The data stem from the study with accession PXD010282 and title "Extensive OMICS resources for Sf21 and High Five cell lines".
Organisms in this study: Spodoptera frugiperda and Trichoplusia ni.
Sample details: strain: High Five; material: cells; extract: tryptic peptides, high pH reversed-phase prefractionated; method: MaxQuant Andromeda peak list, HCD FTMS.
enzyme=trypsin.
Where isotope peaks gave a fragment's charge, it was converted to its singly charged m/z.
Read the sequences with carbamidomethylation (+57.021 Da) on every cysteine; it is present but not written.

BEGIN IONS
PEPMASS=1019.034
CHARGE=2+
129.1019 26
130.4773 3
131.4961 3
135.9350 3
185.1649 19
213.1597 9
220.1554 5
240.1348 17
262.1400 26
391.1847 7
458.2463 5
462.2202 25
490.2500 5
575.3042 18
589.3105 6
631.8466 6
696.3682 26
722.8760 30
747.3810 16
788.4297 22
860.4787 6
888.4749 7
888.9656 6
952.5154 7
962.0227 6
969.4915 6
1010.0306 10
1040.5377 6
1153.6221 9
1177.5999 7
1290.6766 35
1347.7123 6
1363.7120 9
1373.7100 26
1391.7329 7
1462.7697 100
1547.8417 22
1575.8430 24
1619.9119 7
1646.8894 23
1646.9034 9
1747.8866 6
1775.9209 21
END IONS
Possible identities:
* VLAENEIDRHLTAIAEKD (0.99)
Formula: C87H145N25O31
Monoisotopic mass: 2036.0538 Da
Intensity explained: 78%
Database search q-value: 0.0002
Organism: Trichoplusia ni
Residues whose order the peaks leave open: A3-D8
What each peak is: b13 = 1462.7697, b11 = 1290.6766, b13-H2O++ = 722.8760, b12++ = 696.3682, b12-H2O = 1373.7100, y2 = 262.1400, y4 = 462.2202, b14 = 1575.8430, b15 = 1646.8894, b14++ = 788.4297, b16 = 1775.9209, a2 = 185.1649, y5 = 575.3042, y7 = 747.3810, prec-H2O++ = 1010.0306, y10 = 1153.6221, b2 = 213.1597, b16++ = 888.4749, y3 = 391.1847, b10 = 1177.5999, b17++ = 952.5154, b12 = 1391.7329, y17++ = 969.4915, b9 = 1040.5377, y8 = 860.4787, b10++ = 589.3105